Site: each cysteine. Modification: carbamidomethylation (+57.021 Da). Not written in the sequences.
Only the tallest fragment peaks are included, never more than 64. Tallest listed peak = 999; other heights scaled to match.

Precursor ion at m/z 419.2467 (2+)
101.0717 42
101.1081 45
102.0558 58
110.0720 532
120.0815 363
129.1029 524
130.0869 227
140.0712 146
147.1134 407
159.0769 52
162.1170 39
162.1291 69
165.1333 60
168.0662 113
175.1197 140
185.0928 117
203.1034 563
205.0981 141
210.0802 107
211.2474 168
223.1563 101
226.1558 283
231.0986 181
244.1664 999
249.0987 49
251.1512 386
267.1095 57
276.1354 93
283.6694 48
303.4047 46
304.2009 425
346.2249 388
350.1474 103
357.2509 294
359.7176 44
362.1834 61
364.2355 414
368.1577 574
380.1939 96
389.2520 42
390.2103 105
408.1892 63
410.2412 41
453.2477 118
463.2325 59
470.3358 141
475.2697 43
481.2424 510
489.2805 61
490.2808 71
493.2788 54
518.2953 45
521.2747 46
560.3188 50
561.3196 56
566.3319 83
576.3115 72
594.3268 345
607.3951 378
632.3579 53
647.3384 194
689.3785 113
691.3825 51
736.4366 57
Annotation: 101.11 -> immonium K | 102.06 -> immonium E | 110.07 -> immonium H | 129.10 -> y1-18 | 130.09 -> y1-17 | 147.11 -> y1 | 203.10 -> a2 | 223.16 -> internal HL-28 | 226.16 -> y2-18 | 231.10 -> b2 | 244.17 -> y2 | 249.10 -> internal EH-18 | 251.15 -> internal HL | 267.11 -> internal EH | 304.20 -> y5(2+) | 350.15 -> b3-18 | 357.25 -> y3 | 359.72 -> y6-18(2+) | 362.18 -> internal EHL-18 | 364.24 -> internal HLL | 368.16 -> b3 | 380.19 -> internal EHL | 410.24 -> parent-18(2+) | 453.25 -> a4 | 463.23 -> b4-18 | 470.34 -> y4 | 481.24 -> b4 | 493.28 -> internal EHLL | 566.33 -> a5 | 576.31 -> b5-18 | 594.33 -> b5 | 607.40 -> y5 | 691.38 -> b6 | 736.44 -> y6
Top candidate: TEHLLPK (0.99)
Calculated mass: 836.4756 Da; Precursor mass error: +3.9 ppm; Matched intensity: 73%; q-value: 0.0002; Species: Drosophila melanogaster; Measured neutral mass: 836.479 Da; Residues the ladder does not order: none
Apparently also in the isolation window: FGAAVGASR/2 at m/z 418.23, with 175.12 -> y1 | 205.10 -> b2 | 276.14 -> b3 | 390.21 -> y4 | 489.28 -> y5 | 560.32 -> y6

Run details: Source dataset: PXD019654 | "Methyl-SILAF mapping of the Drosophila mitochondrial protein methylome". Biological source: Drosophila melanogaster. Protease: trypsin. Fragmented by HCD.